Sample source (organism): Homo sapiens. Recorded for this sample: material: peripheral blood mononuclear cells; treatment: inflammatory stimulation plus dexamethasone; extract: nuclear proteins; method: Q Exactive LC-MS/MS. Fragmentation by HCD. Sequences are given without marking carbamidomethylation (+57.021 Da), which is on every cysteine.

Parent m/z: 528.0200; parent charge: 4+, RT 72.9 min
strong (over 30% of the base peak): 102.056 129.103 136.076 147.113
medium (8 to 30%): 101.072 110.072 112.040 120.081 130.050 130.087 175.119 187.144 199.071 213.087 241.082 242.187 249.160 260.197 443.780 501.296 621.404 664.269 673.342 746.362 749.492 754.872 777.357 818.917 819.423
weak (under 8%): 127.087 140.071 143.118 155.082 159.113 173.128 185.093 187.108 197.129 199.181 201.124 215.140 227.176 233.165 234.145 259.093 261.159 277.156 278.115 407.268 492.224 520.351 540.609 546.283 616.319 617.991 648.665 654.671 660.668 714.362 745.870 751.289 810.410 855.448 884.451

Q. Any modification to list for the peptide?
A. Yes. Modification(s): acetylation on the N-terminus.

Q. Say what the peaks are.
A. y1+ at 147.11, y2+ at 260.20, y3+ at 407.27, y4+ at 520.35, y5+ at 621.40, y6+ at 749.49, y7++ at 443.78, y8++ at 501.30, y10++ at 616.32, y11++ at 673.34, y12++ at 754.87, y13++ at 818.92, y13+++ at 546.28, y16+++ at 660.67, b1+ at 130.05, b2+ at 259.09, y1-H2O+ at 129.10, y1-NH3+ at 130.09, y2-H2O+ at 242.19, y12-H2O++ at 745.87, y13-NH3++ at 810.41, b2-H2O+ at 241.08, a1+ at 102.06, int(TI-CO) at 187.14, int(TI-H2O) at 197.13, int(TI) at 215.14, int(LF-CO) at 233.17, int(LF) at 261.16, int(YN) at 278.12, H immonium at 110.07, F immonium at 120.08, Y immonium at 136.08, y13++ isotope at 819.42

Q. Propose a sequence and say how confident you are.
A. [Acetyl]-SETIKYNDDDHKTLFLK
Estimated probability: 99%

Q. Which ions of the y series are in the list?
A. y1, y2, y3, y4, y5, y6, y7, y8, y10, y11, y12, y13 and y16.

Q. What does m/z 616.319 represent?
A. Ion: y10++. m/z: 616.319. Corresponds to the last 10 residues (DDDHKTLFLK), charge 2+.